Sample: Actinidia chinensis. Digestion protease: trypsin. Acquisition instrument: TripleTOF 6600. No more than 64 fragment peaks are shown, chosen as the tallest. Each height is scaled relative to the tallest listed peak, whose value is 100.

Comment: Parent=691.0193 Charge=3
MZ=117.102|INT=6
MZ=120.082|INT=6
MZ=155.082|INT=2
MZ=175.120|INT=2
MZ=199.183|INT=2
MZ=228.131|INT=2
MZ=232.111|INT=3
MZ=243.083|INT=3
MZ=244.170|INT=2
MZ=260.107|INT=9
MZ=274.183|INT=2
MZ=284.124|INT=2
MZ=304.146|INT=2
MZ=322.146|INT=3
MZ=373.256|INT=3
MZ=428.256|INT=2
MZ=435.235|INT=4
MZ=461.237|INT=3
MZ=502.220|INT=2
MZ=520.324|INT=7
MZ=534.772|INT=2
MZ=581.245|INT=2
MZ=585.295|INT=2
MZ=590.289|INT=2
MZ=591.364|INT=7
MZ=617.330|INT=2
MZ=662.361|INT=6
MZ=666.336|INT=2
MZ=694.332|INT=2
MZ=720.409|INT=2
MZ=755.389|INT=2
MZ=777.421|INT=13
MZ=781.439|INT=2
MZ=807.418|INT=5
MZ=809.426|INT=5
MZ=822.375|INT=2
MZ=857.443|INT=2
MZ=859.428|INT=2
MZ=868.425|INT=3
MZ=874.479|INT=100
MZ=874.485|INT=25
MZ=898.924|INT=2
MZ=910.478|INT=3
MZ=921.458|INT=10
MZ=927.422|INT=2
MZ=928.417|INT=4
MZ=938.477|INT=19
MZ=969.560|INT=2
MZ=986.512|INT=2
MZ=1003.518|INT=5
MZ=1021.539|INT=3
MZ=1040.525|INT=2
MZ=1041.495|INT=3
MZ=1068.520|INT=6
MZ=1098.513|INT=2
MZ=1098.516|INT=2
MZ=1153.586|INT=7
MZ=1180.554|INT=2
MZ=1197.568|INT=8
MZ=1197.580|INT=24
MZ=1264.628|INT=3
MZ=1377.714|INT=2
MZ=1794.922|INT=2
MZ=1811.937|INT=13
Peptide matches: {"VC[Carbamidomethyl]PSHILNFEPGEAFVVR": "99%"}
Chemical formula: C94H143N25O26S; Monoisotopic mass: 2070.0357 Da; Matched intensity: 63%; Cleavages seen: 14 of 17; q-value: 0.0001; Protein match: Carbonic anhydrase (CEY00_Acc14196, A0A2R6QR42); Species: Actinidia chinensis; Measured neutral mass: 2070.036 Da; Stretches of unproven order: V1-C2, P3-H5
Identified fragments: immonium F (120.082) | int. PG (155.082) | y1 (175.120) | a2 (232.111) | b2 (260.107) | y2 (274.183) | int. EPG (284.124) | y3 (373.256) | int. PSHI (435.235) | b8 2+ (461.237) | y4 (520.324) | b9 2+ (534.772) | b5 (581.245) | b10-H2O 2+ (590.289) | y5 (591.364) | int. PSHILN (662.361) | a6 (666.336) | b6 (694.332) | y6 (720.409) | y7 (777.421) | b7 (807.418) | y8-NH3 (857.443) | y8 (874.479) | b8 (921.458) | y9-NH3 (986.512) | y9 (1003.518) | b9 (1068.520) | b10-NH3 (1180.554) | b10 (1197.568) | y11 (1264.628) | y12 (1377.714) | y16-NH3 (1794.922) | y16 (1811.937)